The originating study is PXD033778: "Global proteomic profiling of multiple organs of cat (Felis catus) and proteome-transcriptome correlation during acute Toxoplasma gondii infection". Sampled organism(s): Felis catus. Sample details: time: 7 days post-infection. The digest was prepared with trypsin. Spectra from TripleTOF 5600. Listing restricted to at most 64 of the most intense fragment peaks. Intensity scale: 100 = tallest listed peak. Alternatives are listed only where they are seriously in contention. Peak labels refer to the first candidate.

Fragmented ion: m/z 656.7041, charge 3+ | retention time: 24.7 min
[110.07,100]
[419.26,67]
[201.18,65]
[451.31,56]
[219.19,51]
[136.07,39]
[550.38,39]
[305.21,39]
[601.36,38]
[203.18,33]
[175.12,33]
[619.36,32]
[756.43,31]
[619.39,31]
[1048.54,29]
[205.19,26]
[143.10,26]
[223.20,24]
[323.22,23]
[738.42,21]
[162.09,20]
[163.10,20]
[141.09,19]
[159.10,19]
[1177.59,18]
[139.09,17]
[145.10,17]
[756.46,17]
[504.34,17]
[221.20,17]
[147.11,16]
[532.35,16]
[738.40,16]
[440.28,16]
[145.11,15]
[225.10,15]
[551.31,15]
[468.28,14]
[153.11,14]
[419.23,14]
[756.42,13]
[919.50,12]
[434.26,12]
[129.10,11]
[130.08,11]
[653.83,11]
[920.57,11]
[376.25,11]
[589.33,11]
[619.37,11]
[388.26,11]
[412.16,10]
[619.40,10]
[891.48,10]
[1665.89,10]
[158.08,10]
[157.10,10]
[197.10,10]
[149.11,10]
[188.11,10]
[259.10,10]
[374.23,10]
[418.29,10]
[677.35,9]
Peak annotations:
mz,ion
110.07,imm(H)
136.07,imm(Y)
305.21,cleaved tag
419.26,b1
451.31,y1
504.34,a2
532.35,b2
550.38,y2
601.36,b3-H2O
619.37,b3
738.42,b4-H2O
756.43,b4
919.50,b5
920.57,y5
1048.54,b6
1177.59,b7
Best match: (itraq8)-NISHYEEQLVK(itraq8)
Match confidence: 99%
Modified residues: an iTRAQ 8-plex tag on the N-terminus and an iTRAQ 8-plex tag on K11
Calculated monoisotopic mass: 1967.0937 Da
Precursor mass error: -1.7 ppm
Matched intensity: 39%
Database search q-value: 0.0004
Protein match: cAMP-dependent protein kinase type II-alpha regulatory subunit (PRKAR2A, A0ABI8AAM4)
Position in protein: 378-388
Protein's organism: Felis catus
Observed mass: 1967.090 Da
Residues whose order the peaks leave open: Q8-L9